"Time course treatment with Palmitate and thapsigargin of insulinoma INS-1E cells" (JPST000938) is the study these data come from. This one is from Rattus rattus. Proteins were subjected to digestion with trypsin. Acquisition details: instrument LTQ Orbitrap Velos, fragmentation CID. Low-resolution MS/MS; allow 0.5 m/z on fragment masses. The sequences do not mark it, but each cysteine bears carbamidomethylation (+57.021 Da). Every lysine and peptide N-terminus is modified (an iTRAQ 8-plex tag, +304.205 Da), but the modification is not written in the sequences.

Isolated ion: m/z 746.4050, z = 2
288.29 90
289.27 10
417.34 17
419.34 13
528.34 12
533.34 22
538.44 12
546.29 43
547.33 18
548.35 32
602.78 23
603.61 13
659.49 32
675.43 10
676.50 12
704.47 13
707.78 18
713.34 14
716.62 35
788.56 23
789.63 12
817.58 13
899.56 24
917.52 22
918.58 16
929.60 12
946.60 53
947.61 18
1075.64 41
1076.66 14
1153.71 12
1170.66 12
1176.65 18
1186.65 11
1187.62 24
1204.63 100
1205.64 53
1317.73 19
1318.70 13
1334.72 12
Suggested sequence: NRELEEELR
Certainty: 99%
Other possibilities: n/a
Modifications: only the fixed ones
Molecular formula: C55[13C]7H106N19[15N]O22
Monoisotopic mass: 1490.7996 Da
Cleavages seen: 8 of 8
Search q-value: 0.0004
Source protein: C-Jun-amino-terminal kinase-interacting protein 4 (Spag9, A0A0G2K6E8)
Residues: 470-478
Neutral mass: 1490.795 Da
Order not shown by the fragments: none
Ions assigned:
288.29 90 y_2
289.27 10 ?
417.34 17 y_3
419.34 13 b_1
528.34 12 y_4-H2O or y_8-H2O 2+
533.34 22 ?
538.44 12 b_6 2+
546.29 43 y_4
547.33 18 ?
548.35 32 ?
602.78 23 ?
603.61 13 ?
659.49 32 b_8 2+
675.43 10 y_5
676.50 12 a_3
704.47 13 b_3
707.78 18 ?
713.34 14 ?
716.62 35 ?
788.56 23 y_6
789.63 12 y_6 13C
817.58 13 b_4
899.56 24 y_7-H2O
917.52 22 y_7
918.58 16 y_7 13C
929.60 12 b_5-NH3
946.60 53 b_5
947.61 18 b_5 13C
1075.64 41 b_6
1076.66 14 b_6 13C
1153.71 12 ?
1170.66 12 ?
1176.65 18 a_7
1186.65 11 b_7-H2O
1187.62 24 b_7-NH3
1204.63 100 b_7
1205.64 53 b_7 13C
1317.73 19 b_8
1318.70 13 b_8 13C
1334.72 12 ?